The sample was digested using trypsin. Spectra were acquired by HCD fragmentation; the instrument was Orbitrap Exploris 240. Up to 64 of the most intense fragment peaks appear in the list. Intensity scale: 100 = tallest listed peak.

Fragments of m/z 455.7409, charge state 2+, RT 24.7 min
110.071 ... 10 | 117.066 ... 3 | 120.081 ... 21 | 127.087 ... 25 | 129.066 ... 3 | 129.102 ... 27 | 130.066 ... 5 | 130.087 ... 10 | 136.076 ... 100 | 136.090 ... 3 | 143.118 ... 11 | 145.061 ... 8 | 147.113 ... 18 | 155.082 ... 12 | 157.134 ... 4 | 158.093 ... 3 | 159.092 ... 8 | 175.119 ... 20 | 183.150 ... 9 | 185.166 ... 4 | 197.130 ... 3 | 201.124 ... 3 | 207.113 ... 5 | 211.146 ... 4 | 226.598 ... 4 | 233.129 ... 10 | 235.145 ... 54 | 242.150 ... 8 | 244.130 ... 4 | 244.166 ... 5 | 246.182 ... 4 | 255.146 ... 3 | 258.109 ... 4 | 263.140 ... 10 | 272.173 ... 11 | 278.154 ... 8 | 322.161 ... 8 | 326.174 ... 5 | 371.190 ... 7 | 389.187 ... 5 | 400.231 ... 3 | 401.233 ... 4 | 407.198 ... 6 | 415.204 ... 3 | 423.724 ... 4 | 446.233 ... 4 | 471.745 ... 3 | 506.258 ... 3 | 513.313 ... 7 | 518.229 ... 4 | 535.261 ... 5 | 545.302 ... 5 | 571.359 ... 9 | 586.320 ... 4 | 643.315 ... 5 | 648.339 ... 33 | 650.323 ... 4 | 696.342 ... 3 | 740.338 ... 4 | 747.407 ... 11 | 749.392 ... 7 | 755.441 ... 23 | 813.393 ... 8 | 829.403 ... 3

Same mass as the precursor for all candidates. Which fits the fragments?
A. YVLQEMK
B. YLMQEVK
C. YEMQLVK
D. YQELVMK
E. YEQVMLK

(A)

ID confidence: 99%
Labelled peaks:
| m/z | ion |
|---|---|
| 129.102 | y1-H2O |
| 130.087 | y1-NH3 |
| 136.076 | imm. Y |
| 147.113 | y1 |
| 235.145 | a2 |
| 242.150 | LQ internal |
| 258.109 | QE internal |
| 263.140 | b2 |
| 278.154 | y2 |
| 389.187 | y3-H2O |
| 407.198 | y3 |
| 518.229 | y4-NH3 |
| 535.261 | y4 |
| 648.339 | y5 |
| 747.407 | y6 |